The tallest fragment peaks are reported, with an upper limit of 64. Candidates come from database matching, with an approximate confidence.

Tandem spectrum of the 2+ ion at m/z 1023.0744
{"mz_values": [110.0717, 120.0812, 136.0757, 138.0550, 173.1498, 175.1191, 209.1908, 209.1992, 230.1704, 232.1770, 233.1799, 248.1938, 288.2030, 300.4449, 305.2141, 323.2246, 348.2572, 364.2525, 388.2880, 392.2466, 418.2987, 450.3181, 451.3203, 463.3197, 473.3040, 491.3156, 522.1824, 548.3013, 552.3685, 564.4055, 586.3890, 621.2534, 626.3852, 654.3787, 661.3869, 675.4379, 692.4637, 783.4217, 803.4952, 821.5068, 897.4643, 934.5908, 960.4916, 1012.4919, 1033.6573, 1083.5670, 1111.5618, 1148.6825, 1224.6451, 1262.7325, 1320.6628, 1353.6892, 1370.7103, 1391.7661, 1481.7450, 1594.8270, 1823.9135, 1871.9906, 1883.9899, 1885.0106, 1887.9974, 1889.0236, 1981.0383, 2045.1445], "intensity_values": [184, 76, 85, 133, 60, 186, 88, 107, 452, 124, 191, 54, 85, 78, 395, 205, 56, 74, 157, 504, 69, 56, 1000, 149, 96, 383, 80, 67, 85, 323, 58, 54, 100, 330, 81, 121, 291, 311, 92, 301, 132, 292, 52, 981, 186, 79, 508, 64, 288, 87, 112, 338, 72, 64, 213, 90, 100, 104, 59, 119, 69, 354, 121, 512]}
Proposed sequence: [+304.2071]-SVYENDVLEQLK[+304.2071] 99%
Mods: a TMTpro tag on the N-terminus and a TMTpro tag on K12
Elemental formula: C79[13C]14H151N17[15N]4O29
Precursor error: +0.2 ppm
Matched intensity: 69%
Protein: Regulation of nuclear pre-mRNA domain-containing protein 1A (RPRD1A, Q96P16)
Residues: 115-126
Observed mass: 2044.134 Da
Annotated peaks:
- 451.3203: y1
- 564.4055: y2
- 692.4637: y3
- 821.5068: y4
- 934.5908: y5
- 1033.6573: y6
- 1148.6825: y7
- 1262.7325: y8
- 1391.7661: y9
- 392.2466: b1
- 491.3156: b2
- 654.3787: b3
- 783.4217: b4
- 897.4643: b5
- 1012.4919: b6
- 1111.5618: b7
- 1224.6451: b8
- 1353.6892: b9
- 1481.7450: b10
- 1594.8270: b11
- 675.4379: y3-NH3
- 803.4952: y4-H2O
- 473.3040: b2-H2O
- 364.2525: a1
- 463.3197: a2
- 626.3852: a3
- 1083.5670: a7
- 2045.1445: parent
- 522.1824: YEND internal
- 136.0757: Imm-Y
- 305.2141: intact tag

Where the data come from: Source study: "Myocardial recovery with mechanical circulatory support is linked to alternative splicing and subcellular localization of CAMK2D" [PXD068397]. Sample organism: Homo sapiens. Digestion protease: trypsin. Acquisition instrument: Q Exactive HF-X. Multiply charged fragments may be listed at their singly charged m/z, since the data were charge-deconvoluted.